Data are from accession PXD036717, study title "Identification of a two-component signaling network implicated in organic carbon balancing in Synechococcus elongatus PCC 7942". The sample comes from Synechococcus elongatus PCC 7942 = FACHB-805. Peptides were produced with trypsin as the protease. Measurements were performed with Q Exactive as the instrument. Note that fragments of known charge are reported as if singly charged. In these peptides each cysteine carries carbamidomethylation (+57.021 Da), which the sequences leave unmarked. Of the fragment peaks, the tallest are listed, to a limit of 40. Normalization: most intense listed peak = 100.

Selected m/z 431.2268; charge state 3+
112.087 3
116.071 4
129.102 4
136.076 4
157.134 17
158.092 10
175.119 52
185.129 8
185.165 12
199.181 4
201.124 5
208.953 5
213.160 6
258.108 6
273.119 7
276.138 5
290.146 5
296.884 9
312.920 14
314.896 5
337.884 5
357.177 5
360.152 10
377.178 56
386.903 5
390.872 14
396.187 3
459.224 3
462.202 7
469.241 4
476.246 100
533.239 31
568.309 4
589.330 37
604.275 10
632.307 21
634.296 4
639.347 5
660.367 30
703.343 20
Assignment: M(+15.99)KDAAVAIVSDR (0.98)
Modified residues: oxidation on M1
Precursor error: -1.2 ppm
Share of listed intensity explained: 83%
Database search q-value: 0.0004
Order not fixed by the main ion series: M1-K2, D3-A4
Assigned peaks: {"476.246": "y4", "377.178": "y3", "175.119": "y1", "589.330": "y5", "533.239": "b5", "660.367": "y6", "632.307": "b6", "703.343": "b7", "157.134": "internal AI-CO", "185.165": "internal IV-CO", "360.152": "y3-NH3", "158.092": "y1-NH3", "185.129": "internal AI", "273.119": "y2-NH3", "462.202": "b4", "258.108": "internal DAA", "213.160": "internal IV", "290.146": "y2", "357.177": "internal DAAV", "639.347": "b7-CH4SO", "276.138": "b2", "469.241": "b5-CH4SO", "568.309": "b6-CH4SO", "112.087": "imm(R-NH3)", "459.224": "y4-NH3"}